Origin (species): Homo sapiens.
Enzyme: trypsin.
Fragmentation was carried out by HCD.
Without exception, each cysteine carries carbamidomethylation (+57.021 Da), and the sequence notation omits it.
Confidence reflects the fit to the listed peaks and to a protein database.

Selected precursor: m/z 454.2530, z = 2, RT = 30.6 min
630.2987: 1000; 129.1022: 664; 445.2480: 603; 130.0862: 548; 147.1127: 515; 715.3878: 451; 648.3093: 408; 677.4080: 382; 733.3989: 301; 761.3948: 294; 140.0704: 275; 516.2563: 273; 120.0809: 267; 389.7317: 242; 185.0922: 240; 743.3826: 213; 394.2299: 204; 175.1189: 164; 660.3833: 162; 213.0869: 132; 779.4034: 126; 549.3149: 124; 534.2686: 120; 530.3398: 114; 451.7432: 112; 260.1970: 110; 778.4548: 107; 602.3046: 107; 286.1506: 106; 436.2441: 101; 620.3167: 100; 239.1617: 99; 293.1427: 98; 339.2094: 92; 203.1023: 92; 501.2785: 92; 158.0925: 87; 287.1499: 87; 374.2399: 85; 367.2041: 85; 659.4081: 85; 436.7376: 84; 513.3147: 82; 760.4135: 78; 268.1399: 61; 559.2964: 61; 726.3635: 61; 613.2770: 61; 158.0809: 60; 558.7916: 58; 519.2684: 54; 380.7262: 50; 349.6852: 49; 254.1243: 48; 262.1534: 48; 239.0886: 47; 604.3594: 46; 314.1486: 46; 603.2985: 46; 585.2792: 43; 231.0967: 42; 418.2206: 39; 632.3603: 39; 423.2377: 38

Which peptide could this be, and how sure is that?
ETFRNLK 0.99

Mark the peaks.
147.1127 is y1; 260.1970 is y2; 374.2399 is y3; 530.3398 is y4; 677.4080 is y5; 339.2094 is y5++; 778.4548 is y6; 389.7317 is y6++; 231.0967 is b2; 534.2686 is b4; 648.3093 is b5; 761.3948 is b6; 129.1022 is y1-H2O; 130.0862 is y1-NH3; 513.3147 is y4-NH3; 660.3833 is y5-NH3; 380.7262 is y6-H2O++; 213.0869 is b2-H2O; 516.2563 is b4-H2O; 630.2987 is b5-H2O; 743.3826 is b6-H2O; 203.1023 is a2; 620.3167 is a5; 733.3989 is a6; 445.2480 is precursor-H2O++; 418.2206 is FRN internal; 519.2684 is TFRN internal; 120.0809 is imm(F)

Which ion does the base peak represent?
Peak at m/z 630.2987, assigned b5-H2O: the first 5 residues (ETFRN), charge 1+ after loss of water.

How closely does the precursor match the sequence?
The calculated m/z comes out at 454.2534, for an error of -1.0 ppm.